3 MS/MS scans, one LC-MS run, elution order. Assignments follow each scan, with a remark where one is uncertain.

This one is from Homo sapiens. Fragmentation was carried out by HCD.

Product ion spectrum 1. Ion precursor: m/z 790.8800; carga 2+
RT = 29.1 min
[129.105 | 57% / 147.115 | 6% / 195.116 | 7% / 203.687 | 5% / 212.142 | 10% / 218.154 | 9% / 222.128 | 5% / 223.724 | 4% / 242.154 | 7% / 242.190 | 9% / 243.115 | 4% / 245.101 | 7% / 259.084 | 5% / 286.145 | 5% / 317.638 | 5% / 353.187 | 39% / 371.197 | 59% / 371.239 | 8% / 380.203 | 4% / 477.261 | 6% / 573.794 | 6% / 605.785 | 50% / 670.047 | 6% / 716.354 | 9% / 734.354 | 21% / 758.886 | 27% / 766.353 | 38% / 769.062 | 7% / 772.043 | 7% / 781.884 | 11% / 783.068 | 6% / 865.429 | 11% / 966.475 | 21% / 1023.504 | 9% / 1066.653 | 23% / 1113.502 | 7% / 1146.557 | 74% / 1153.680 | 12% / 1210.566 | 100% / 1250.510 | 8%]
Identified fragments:
- 129.11: y1-18
- 147.12: y1
- 218.15: y2
- 242.19: b2
- 371.24: b3
- 477.26: y4
- 605.79: y11^2
- 734.35: y13^2
- 766.35: y7
- 781.88: p-18^2
- 865.43: y8
- 966.48: y9
- 1113.50: y10
- 1146.56: y11-64
- 1210.57: y11
Top hit: LKEPM[+15.9949]TVSSDQMAK
Assignment confidence: 0.90
Modifications: oxidation on M5 | Error: -8.3 ppm | Protein's organism: Homo sapiens

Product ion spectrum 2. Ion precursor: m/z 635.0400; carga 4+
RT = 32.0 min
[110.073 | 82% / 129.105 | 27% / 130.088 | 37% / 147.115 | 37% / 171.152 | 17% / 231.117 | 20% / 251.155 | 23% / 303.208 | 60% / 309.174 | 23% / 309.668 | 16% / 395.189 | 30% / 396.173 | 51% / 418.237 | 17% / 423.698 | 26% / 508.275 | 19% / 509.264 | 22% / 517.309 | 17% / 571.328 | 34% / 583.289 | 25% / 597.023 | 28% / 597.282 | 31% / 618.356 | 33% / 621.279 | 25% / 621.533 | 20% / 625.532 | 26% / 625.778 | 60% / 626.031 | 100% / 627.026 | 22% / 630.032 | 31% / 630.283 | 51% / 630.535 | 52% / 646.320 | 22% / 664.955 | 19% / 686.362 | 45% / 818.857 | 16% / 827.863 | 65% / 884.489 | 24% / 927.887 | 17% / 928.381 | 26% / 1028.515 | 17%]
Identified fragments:
- 110.07: Imm-H
- 129.11: y1-18
- 130.09: y1-17
- 147.12: y1
- 303.21: y3
- 395.19: b3-18
- 396.17: b3-17
- 418.24: y4
- 517.31: y5
- 583.29: y11^2
- 618.36: y6
- 1028.52: y10
Top hit: QFHFHWGSTN[+0.9840]EHGSEHTVDGVK
Assignment confidence: 0.60
Other possibilities: QFHFHWGSTNEHGSEHTVDGVK at M+1, 0.15; Q[+0.9840]FHFHWGSTNEHGSEHTVDGVK, 0.15
Protein's organism: Homo sapiens

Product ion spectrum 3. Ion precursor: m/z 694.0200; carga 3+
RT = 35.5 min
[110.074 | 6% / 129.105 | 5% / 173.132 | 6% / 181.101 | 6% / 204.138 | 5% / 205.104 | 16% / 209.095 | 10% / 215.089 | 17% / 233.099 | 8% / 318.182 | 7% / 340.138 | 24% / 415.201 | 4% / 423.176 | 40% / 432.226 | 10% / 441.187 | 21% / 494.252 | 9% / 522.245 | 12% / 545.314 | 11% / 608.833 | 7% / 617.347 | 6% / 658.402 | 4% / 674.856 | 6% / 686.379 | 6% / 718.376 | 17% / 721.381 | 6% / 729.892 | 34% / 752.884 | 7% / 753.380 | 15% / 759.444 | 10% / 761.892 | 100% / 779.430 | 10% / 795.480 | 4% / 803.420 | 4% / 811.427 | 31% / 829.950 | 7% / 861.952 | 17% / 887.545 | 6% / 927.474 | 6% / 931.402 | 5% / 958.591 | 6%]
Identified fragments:
- 608.83: y11-17^2
- 617.35: y11^2
- 674.86: y12^2
- 718.38: y13^2
- 752.88: y14-18^2
- 753.38: y14-17^2
- 761.89: y14^2
- 811.43: y15^2
- 861.95: y16^2
- 927.47: y17^2
Top hit: EPMTVSSDQMAKLRSLLSS
Assignment confidence: 0.90
Modifications: none | Error: +2.0 ppm | Protein's organism: Homo sapiens